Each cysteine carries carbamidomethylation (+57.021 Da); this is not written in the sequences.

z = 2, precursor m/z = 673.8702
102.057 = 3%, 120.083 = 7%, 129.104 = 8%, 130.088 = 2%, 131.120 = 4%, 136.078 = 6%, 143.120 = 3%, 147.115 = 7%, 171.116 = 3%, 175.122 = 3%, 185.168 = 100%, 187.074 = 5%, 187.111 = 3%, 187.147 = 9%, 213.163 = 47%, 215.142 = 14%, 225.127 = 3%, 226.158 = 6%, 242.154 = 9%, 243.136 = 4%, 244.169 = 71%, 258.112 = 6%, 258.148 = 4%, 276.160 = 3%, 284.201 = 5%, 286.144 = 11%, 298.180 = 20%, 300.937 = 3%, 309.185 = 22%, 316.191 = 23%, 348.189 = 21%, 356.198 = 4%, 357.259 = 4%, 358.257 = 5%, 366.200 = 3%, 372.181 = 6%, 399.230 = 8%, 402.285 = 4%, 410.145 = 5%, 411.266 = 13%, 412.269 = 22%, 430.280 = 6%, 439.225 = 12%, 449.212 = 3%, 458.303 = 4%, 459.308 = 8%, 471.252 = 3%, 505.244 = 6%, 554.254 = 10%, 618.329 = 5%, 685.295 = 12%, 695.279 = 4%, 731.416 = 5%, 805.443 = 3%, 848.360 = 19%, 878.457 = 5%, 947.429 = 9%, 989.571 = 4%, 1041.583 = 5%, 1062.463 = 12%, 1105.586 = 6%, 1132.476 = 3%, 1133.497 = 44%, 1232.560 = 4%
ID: LQNLM[Oxidation]LLSGGER
Reliability: 90%
Competing matches: n/a
Mods: oxidation on M5
Molecular formula: C56H99N17O19S
Error: +17.4 ppm
Share of listed intensity explained: 8%
Backbone bonds with an ion: 7 of 11
Peak identities: 175.122: y1 | 505.244: y5 | 618.329: y6 | 731.416: y7 | 878.457: y8 | 1105.586: y10 | 242.154: b2 | 356.198: b3 | 1041.583: y10-CH4SO | 225.127: b2-NH3 | 102.057: Imm-E
Apparently also in the isolation window: LVADVYMDYEK (2+, m/z 673.33): 147.115: y1 | 213.163: b2 | 276.160: y2 | 284.201: b3 | 399.230: b4 | 439.225: y3 | 554.254: y4 | 685.295: y5 | 848.360: y6 | 947.429: y7 | 1062.463: y8 | 1133.497: y9

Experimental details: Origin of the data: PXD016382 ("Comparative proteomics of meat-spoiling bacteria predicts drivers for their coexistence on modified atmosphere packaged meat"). Conditions of this sample: material: bacterial cells; medium: meat simulation medium; time: exponential growth phase. The protease here was trypsin. MS instrument: Q Exactive HF-X | fragmentation: HCD.